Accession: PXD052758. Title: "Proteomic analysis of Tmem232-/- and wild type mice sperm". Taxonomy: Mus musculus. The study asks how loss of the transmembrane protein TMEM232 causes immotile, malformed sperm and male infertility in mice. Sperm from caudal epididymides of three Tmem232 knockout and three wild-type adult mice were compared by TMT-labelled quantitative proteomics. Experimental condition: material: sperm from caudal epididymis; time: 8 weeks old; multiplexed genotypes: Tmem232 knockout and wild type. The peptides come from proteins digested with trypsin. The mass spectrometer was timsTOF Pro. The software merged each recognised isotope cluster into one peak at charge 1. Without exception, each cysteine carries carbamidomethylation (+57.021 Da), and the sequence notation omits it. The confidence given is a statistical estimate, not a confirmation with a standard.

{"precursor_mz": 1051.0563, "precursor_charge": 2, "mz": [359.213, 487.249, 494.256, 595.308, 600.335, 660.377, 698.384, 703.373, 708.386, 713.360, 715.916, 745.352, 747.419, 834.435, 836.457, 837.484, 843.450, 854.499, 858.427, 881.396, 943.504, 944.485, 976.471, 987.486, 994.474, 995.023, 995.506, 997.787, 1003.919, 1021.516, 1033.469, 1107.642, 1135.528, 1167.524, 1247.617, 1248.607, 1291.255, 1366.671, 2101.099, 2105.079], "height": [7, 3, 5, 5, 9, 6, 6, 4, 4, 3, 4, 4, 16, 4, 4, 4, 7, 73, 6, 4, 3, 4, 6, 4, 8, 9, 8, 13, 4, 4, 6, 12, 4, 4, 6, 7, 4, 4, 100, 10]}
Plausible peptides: {"IPFLEFSCPGVPPGLETLK": "90%"}
Modifications: only the fixed ones
Calculated monoisotopic mass: 2100.0966 Da
Error: +0.7 ppm
Intensity explained: 61%
Measured neutral mass: 2100.098 Da
Order not fixed by the main ion series: I1-E5, P9-V11, P12-K19
Identified fragments:
595.31  PPGLET internal
600.34  b5
747.42  b6
834.44  b7
837.48  y8-NH3
854.50  y8
976.47  b8-H2O
994.47  b8
1107.64  y11
1247.62  b11
2101.10  parent